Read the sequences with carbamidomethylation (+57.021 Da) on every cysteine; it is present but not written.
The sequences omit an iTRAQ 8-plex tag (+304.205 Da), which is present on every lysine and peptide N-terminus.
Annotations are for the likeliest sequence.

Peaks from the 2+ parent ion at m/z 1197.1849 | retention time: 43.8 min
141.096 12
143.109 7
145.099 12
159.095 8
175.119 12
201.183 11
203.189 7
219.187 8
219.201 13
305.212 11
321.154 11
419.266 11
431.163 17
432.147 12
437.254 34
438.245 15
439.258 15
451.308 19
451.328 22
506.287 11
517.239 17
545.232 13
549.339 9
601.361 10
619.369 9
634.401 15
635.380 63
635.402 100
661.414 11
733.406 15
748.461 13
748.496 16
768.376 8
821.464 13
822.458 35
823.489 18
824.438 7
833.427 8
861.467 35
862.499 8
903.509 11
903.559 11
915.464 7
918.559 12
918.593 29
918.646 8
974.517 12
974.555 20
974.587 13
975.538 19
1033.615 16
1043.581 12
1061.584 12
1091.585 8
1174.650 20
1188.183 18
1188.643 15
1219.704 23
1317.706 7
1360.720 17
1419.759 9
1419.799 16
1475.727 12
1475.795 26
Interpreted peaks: 451.328 = y1+ | 635.402 = y3+ | 748.496 = y4+ | 918.593 = y6+ | 1033.615 = y7+ | 1219.704 = y8+ | 1419.799 = y10+ | 419.266 = b1+ | 506.287 = b2+ | 619.369 = b3+ | 733.406 = b4+ | 861.467 = b5+ | 974.555 = b6+ | 1061.584 = b7+ | 1174.650 = b8+ | 1360.720 = b9+ | 1475.795 = b10+ | 822.458 = y12-NH3++ | 601.361 = b3-H2O+ | 1043.581 = b7-H2O+ | 1188.183 = precursor-H2O++ | 1188.643 = precursor-NH3++ | 305.212 = cleaved tag
Suggested sequence: NSLNQISLWDGIIPSK
Confidence: 0.99
PTMs: only the fixed ones | Monoisotopic mass: 2392.3576 Da | Explained intensity: 48% | Bond coverage: 13 of 15 | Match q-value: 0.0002 | Protein's organism: Arachis hypogaea | Precursor neutral mass: 2392.355 Da | Residues the ladder does not order: G11-I12, P14-S15

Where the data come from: organism=Arachis hypogaea. The sample: run type: fraction series; material: shell; extract: high-pH reversed-phase peptide fraction; itraq channels: mixed treatment conditions. The digest was prepared with trypsin. The peptides were measured on TripleTOF 5600.